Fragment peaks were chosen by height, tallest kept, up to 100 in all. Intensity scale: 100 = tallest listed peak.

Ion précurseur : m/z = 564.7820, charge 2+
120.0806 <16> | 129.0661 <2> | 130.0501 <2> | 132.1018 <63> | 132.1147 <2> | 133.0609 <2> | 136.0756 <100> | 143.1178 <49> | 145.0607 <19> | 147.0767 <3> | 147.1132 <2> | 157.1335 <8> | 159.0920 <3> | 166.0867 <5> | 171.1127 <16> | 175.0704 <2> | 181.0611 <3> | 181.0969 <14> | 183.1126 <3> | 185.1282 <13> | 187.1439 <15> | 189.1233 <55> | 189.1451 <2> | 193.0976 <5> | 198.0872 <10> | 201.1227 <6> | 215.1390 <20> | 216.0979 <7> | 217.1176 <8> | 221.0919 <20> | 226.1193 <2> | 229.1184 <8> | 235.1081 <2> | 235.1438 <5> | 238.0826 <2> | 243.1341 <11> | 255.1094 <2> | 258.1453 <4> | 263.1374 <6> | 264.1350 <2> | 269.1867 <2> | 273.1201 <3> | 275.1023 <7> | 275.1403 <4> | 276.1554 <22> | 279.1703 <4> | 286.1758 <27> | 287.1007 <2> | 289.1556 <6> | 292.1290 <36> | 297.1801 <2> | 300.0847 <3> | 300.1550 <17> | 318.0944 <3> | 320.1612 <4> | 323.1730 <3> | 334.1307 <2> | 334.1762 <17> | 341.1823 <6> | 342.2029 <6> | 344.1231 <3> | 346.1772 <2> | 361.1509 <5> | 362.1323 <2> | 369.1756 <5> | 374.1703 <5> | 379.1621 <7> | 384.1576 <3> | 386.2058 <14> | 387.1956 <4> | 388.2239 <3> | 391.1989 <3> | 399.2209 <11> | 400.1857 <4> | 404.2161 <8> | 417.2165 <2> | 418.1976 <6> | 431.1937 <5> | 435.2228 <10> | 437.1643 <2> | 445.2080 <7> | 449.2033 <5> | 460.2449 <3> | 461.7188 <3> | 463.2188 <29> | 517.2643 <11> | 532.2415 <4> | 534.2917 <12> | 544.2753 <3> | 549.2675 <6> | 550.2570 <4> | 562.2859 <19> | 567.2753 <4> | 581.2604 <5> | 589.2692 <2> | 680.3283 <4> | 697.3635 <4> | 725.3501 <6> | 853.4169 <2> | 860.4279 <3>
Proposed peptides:
1. YGLEVYQSGI (0.99)
PTMs: none
Monoisotopic mass: 1127.5499 Da
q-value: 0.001
Species: Homo sapiens
Precursor neutral mass: 1127.549 Da
Peptide ends: one end was not made by the enzyme
Residues the ladder does not order: Y1-G2
Fragment ions: 132.1018 -> y1 | 189.1233 -> y2 | 276.1554 -> y3 | 404.2161 -> y4 | 567.2753 -> y5 | 221.0919 -> b2 | 334.1762 -> b3 | 463.2188 -> b4 | 562.2859 -> b5 | 725.3501 -> b6 | 853.4169 -> b7 | 171.1127 -> y2-H2O | 258.1453 -> y3-H2O | 386.2058 -> y4-H2O | 549.2675 -> y5-H2O | 445.2080 -> b4-H2O | 544.2753 -> b5-H2O | 193.0976 -> a2 | 435.2228 -> a4 | 534.2917 -> a5 | 145.0607 -> internal-SG | 198.0872 -> internal-QS-H2O | 201.1227 -> internal-EV-CO | 215.1390 -> internal-LE-CO | 216.0979 -> internal-QS | 229.1184 -> internal-EV | 235.1438 -> internal-VY-CO | 243.1341 -> internal-LE | 255.1094 -> internal-QSG-H2O | 263.1374 -> internal-VY | 264.1350 -> internal-YQ-CO | 273.1201 -> internal-QSG | 292.1290 -> internal-YQ | 300.1550 -> internal-GLE | 342.2029 -> internal-LEV | 361.1509 -> internal-YQS-H2O | 379.1621 -> internal-YQS | 391.1989 -> internal-VYQ | 399.2209 -> internal-GLEV | 136.0756 -> imm Y

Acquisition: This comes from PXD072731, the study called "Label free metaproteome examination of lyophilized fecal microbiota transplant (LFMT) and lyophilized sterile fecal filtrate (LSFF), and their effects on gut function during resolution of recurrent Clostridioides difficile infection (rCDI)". Organism(s): Homo sapiens. Proteolysis: trypsin. How were the spectra acquired? On Orbitrap Exploris 480, using HCD.